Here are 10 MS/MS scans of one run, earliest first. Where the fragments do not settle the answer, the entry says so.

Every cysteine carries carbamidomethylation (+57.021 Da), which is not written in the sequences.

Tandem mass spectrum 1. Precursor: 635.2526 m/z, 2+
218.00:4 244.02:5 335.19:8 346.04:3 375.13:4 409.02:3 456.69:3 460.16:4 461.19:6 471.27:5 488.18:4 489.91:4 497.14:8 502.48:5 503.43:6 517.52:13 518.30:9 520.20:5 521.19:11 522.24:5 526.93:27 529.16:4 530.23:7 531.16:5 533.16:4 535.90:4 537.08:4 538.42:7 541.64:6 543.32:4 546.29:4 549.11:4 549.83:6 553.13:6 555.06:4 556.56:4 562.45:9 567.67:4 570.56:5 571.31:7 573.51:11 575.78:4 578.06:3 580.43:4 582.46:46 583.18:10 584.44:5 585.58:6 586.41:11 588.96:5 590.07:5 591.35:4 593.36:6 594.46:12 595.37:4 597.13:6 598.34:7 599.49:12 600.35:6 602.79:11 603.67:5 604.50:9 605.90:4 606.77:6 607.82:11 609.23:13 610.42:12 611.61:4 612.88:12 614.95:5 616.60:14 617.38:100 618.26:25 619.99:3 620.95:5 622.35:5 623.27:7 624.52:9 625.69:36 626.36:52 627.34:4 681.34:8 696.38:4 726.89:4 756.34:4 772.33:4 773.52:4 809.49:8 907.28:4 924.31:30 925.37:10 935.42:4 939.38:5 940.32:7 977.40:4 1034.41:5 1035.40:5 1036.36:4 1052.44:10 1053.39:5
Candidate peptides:
#1 GCQN[+0.9840]GACWTSK, 0.99
Observed mass: 1268.491 Da
Identified fragments:
335.19: y3
521.19: y4
681.34: y5
809.49: y7
924.31: y8
1052.44: y9
526.93: y9++
218.00: b2
346.04: b3
461.19: b4
935.42: b8
1034.41: y9-H2O
626.36: parent-H2O++
522.24: y4 iso1
925.37: y8 iso1
1053.39: y9 iso1

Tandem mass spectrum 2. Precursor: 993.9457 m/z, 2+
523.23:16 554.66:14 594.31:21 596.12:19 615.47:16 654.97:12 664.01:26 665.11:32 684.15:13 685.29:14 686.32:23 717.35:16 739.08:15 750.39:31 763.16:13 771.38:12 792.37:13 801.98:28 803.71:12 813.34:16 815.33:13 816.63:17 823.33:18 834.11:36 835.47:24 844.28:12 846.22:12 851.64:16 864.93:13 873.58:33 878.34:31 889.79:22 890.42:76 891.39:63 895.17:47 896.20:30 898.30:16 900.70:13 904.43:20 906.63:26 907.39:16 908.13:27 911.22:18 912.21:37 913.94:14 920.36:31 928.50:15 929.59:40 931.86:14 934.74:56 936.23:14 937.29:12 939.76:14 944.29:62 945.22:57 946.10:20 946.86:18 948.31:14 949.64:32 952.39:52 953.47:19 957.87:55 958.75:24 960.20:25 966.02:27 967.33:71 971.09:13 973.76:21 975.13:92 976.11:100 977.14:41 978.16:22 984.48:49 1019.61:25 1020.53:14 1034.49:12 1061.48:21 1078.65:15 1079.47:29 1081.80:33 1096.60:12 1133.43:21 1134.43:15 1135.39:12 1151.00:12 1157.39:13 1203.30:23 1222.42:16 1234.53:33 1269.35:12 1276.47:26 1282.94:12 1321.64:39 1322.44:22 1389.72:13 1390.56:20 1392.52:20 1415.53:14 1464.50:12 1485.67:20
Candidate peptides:
#1 ETGDVYSTNEPQAAFNSR selected as M+1, 0.99
Observed mass: 1985.877 Da (M+1 peak)
Identified fragments:
523.23: y4
594.31: y5
890.42: y8
1019.61: y9
1133.43: y10
1234.53: y11
1321.64: y12
878.34: y16++
967.33: b9
1096.60: b10
1392.52: b13
1079.47: b10-NH3
665.11: b6 or y6
984.48: parent-H2O++
1020.53: y9 iso1
1134.43: y10 iso1
1322.44: y12 iso1

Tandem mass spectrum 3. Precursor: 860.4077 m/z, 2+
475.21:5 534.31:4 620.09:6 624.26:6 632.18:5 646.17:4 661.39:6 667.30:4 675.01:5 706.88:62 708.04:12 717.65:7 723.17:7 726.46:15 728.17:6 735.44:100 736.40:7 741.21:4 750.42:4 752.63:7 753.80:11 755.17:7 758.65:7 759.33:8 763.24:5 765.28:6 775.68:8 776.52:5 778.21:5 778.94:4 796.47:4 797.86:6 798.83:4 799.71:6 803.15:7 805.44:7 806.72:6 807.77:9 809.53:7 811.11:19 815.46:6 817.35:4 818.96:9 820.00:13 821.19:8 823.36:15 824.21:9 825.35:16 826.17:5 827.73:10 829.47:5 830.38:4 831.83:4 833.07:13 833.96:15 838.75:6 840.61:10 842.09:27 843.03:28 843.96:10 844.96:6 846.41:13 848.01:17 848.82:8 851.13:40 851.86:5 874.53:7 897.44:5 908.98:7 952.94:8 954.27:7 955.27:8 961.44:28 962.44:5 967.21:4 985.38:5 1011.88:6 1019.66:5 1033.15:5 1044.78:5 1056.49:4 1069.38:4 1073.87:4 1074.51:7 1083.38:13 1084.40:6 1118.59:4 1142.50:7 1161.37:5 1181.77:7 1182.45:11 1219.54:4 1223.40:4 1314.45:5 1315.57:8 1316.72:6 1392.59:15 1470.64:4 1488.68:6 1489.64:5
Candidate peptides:
#1 SYGPPGSIN[+0.9840]GQWSGVGR, 0.99
Observed mass: 1718.801 Da
Identified fragments:
475.21: y5
661.39: y6
846.41: y8
961.44: y9
1074.51: y10
706.88: y14++
735.44: y15++
646.17: b7
759.33: b8
874.53: b9
1488.68: b15
829.47: y8-NH3
1056.49: y10-H2O
726.46: y15-H2O++
1470.64: b15-H2O
1315.57: y13 or b13-NH3
851.13: parent-H2O++
962.44: y9 iso1
1489.64: b15 iso1

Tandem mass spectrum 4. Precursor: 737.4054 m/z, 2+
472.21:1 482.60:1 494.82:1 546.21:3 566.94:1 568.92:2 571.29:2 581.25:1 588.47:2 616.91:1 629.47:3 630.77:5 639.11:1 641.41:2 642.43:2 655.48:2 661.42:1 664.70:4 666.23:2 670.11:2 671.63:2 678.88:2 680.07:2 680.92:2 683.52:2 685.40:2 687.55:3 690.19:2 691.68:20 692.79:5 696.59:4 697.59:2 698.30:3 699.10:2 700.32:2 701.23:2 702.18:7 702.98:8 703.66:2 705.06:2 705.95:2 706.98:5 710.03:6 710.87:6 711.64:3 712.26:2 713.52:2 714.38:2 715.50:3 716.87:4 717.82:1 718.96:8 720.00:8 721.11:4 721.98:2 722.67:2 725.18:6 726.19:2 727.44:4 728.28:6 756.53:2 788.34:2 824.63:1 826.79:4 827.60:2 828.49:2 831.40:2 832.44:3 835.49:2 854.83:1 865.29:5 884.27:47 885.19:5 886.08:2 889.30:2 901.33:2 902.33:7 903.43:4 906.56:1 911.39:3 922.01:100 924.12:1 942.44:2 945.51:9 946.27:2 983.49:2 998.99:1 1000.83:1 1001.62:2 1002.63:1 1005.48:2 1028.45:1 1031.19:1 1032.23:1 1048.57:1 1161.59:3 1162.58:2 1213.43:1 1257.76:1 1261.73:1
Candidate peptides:
#1 VLVCVAEDDVLLK selected as M+1, 0.99
Observed mass: 1472.796 Da (M+1 peak)
Identified fragments:
831.40: y7
1161.59: y10
1162.58: y10 iso1

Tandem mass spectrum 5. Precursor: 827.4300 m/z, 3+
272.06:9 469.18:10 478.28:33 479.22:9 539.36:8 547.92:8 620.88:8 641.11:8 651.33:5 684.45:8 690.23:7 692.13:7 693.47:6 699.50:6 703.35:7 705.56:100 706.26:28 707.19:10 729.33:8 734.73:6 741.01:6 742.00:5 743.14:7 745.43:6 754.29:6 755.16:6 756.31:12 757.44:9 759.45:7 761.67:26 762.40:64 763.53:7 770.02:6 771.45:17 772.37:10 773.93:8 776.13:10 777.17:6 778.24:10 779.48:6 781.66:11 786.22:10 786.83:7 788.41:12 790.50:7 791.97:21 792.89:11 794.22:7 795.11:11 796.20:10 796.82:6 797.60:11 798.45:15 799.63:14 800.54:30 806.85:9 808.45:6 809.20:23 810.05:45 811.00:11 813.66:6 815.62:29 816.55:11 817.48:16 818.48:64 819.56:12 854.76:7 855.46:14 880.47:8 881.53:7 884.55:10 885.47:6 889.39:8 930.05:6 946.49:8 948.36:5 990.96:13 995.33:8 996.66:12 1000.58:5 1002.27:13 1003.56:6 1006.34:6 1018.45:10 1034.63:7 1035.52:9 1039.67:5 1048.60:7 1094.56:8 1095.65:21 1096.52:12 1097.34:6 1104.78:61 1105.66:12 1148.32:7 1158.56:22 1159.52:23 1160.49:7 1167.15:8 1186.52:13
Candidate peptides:
#1 VFELLHSPCSTNPIISNANLPR selected as M+1, 0.55
#2 something else, 0.45
Observed mass: 2479.268 Da (M+1 peak)
Identified fragments:
272.06: y2
684.45: y6
771.45: y7
884.55: y8
1094.56: y10
547.92: y10++
693.47: b12++
990.96: b18++
1104.78: b20++
818.48: y15-H2O++
808.45: b7-H2O
1095.65: b20-H2O++
798.45: b14++ or a7
772.37: y7 iso1
885.47: y8 iso1

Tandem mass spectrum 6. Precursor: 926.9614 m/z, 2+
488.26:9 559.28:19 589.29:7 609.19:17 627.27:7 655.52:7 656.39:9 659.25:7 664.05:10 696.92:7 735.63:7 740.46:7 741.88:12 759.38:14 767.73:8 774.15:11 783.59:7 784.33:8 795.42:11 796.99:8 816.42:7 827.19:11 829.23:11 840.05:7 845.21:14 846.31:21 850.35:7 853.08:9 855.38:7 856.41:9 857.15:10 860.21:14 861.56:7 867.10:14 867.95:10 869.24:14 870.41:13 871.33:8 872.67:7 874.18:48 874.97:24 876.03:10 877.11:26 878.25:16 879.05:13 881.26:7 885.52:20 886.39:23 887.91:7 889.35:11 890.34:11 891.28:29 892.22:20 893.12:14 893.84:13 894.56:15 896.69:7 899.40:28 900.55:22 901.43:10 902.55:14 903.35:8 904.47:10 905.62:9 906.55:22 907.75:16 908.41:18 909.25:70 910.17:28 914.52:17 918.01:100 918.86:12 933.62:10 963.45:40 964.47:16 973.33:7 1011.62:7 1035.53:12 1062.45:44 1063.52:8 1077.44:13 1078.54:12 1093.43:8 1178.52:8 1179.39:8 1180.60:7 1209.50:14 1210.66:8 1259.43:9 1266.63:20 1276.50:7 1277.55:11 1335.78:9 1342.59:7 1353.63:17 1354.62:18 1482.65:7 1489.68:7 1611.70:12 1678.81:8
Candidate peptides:
#1 QIEESGFESSTVADILK, 0.99
Observed mass: 1851.908 Da
Identified fragments:
488.26: y4
559.28: y5
759.38: y7
846.31: y8
933.62: y9
1062.45: y10
1209.50: y11
1266.63: y12
1353.63: y13
1482.65: y14
741.88: y14++
1611.70: y15
627.27: b6-NH3
1077.44: b10-NH3
1178.52: b11-NH3
1276.50: b12-H2O
1277.55: b12-NH3
1678.81: a16
918.01: parent-H2O++
1063.52: y10 iso1
1179.39: b11-NH3 iso1
1210.66: y11 iso1

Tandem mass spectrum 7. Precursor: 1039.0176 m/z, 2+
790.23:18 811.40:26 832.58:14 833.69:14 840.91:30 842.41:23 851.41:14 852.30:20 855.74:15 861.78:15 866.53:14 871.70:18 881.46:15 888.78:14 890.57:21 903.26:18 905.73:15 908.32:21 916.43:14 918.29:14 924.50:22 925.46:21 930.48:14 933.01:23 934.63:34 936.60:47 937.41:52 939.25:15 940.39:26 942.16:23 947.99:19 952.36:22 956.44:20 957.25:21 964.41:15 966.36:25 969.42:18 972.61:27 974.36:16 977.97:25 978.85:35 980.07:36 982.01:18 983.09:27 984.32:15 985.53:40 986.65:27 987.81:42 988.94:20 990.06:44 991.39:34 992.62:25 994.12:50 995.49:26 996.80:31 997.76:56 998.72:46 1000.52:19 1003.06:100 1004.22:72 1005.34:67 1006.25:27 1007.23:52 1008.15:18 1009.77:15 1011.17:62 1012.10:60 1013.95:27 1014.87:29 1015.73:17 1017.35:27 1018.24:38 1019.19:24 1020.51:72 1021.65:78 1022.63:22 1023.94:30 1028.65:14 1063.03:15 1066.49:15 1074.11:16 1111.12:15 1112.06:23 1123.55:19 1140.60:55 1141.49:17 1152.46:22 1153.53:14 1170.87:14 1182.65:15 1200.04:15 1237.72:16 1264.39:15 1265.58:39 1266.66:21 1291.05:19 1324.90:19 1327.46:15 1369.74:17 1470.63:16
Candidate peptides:
#1 AHLFDNILSEPEFLSDTK selected as M+1, 0.45
#2 something else, 0.55
Observed mass: 2076.021 Da (M+1 peak)
Identified fragments:
936.60: y8
1152.46: y10
1265.58: y11
934.63: y16++
1003.06: y17++
811.40: b7
924.50: b8
1140.60: b10
1237.72: b11
1123.55: b10-NH3
1141.49: b10 iso1
1153.53: y10 iso1
1266.66: y11 iso1

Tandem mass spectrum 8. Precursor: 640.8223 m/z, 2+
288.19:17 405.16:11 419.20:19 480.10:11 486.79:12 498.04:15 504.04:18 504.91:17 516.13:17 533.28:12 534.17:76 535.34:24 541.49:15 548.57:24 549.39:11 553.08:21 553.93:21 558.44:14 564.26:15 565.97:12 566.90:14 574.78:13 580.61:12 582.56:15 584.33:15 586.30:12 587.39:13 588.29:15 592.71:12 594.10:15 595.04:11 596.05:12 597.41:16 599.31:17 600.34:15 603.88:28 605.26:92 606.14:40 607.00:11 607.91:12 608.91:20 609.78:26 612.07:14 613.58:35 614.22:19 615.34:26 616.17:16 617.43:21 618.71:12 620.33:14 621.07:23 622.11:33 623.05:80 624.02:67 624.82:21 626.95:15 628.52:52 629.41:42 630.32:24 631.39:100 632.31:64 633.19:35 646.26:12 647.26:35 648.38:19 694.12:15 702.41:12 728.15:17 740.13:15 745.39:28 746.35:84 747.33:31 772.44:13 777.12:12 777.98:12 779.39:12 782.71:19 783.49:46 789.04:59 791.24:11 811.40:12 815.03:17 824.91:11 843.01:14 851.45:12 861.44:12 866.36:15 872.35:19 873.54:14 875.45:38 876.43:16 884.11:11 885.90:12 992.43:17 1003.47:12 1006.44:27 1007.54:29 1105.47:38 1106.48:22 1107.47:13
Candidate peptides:
#1 SSVMEVIDMIR selected as M+1, 0.99
Observed mass: 1279.630 Da (M+1 peak)
Identified fragments:
288.19: y2
419.20: y3
647.26: y5
746.35: y6
875.45: y7
1006.44: y8
1105.47: y9
405.16: b4
992.43: b9
534.17: y4 or b5
631.39: parent-H2O++
648.38: y5 iso1
747.33: y6 iso1
876.43: y7 iso1
1106.48: y9 iso1

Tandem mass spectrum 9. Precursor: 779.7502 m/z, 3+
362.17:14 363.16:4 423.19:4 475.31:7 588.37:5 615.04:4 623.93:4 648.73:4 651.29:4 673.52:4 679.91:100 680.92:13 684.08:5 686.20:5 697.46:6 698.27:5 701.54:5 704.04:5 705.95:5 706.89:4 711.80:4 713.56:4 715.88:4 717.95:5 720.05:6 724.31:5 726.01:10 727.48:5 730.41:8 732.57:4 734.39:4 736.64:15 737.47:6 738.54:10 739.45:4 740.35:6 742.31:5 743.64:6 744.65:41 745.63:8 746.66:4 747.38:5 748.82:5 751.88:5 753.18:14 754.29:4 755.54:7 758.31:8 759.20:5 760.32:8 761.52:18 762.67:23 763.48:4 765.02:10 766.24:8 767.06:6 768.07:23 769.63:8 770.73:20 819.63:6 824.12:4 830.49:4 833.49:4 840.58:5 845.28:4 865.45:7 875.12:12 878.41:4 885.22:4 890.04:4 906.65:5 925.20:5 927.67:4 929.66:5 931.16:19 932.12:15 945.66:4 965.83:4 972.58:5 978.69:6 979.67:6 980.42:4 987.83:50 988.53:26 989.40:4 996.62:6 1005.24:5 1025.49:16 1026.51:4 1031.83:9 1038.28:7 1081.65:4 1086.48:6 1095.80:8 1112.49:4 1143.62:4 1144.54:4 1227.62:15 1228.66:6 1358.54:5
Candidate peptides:
#1 NMVESLSVPAFRVGYPILTDK selected as M+1, 0.98
Observed mass: 2336.229 Da (M+1 peak)
Identified fragments:
761.52: b7
744.65: b14++
931.16: b17++
987.83: b18++
1095.80: b20++
988.53: y9-NH3
989.40: y9-NH3 iso1

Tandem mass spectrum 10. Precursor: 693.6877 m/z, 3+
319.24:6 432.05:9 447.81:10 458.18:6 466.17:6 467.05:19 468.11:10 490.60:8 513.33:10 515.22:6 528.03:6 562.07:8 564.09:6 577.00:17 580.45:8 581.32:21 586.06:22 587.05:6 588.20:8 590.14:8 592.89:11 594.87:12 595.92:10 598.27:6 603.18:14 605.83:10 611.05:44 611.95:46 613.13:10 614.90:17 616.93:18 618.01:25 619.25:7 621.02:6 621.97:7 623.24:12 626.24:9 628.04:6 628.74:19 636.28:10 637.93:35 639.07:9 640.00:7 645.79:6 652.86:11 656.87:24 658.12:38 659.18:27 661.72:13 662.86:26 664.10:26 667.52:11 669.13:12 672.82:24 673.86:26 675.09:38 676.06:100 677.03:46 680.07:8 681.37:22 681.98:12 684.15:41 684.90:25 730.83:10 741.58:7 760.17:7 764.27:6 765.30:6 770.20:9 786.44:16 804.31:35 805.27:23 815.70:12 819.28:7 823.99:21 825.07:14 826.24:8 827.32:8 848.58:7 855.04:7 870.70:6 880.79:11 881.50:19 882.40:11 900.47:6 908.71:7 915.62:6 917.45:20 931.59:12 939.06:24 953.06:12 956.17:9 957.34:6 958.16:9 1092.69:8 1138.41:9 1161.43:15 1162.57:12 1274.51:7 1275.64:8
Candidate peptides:
#1 MIGVCPQFDILWDALTAK selected as M+1, 0.90
Observed mass: 2078.041 Da (M+1 peak)
Identified fragments:
319.24: y3
432.05: y4
804.31: y7
658.12: b6
1161.43: b10
581.32: b10++
1274.51: b11
637.93: b11++
730.83: b12++
823.99: b14++
786.44: b7 or y7-H2O
917.45: y8 or y16++
805.27: y7 iso1
1162.57: b10 iso1

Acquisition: Protein digestion was performed with trypsin. Fragmentation: CID. Fragments were measured at unit resolution, so match them within 0.5 m/z.